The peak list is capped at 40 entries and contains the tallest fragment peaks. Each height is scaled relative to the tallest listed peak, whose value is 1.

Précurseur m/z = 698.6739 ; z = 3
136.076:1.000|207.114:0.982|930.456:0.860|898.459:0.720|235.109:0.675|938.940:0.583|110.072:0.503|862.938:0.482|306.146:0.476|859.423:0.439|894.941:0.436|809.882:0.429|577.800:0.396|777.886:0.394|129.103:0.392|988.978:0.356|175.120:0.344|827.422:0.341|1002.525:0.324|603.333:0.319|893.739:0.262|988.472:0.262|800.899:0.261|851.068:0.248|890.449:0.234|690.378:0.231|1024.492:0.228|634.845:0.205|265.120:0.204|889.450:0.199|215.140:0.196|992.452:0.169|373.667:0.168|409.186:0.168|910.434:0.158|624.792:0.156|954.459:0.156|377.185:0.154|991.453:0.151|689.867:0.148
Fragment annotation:
ion	m/z
imm Y	136.076
a2	207.114
y15^2	930.456
y15-CH4SO^2	898.459
b2	235.109
imm H	110.072
y14-CH4SO^2	862.938
b3	306.146
y13^2	859.423
y14^2	894.941
y12^2	809.882
y12-CH4SO^2	777.886
y1	175.120
y13-CH4SO^2	827.422
y9^2	624.792
b4	377.185
First choice: AYAAVEQIHFEGM[Oxidation]HYRR, probability 0.90
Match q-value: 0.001 | Protein: Phosphoribosylamine--glycine ligase (purD, A0A1M6IV04) | Position in protein: 396-412 | Measured neutral mass: 2093.000 Da | Residues the ladder does not order: A1-Y2, E6-I8, H9-R16

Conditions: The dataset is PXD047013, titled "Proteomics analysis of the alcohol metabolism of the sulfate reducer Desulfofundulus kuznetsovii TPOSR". The material is from Desulfofundulus sp. TPOSR. Sample conditions: strain: TPOSR (DSM 110707); genome: GCF_011393055.1; material: cells; treatment: lactate (20 mM) as electron donor; time: mid-exponential phase. Peptides were generated by digestion with trypsin. The mass spectrometer used was Orbitrap Exploris 480, with HCD as the fragmentation method.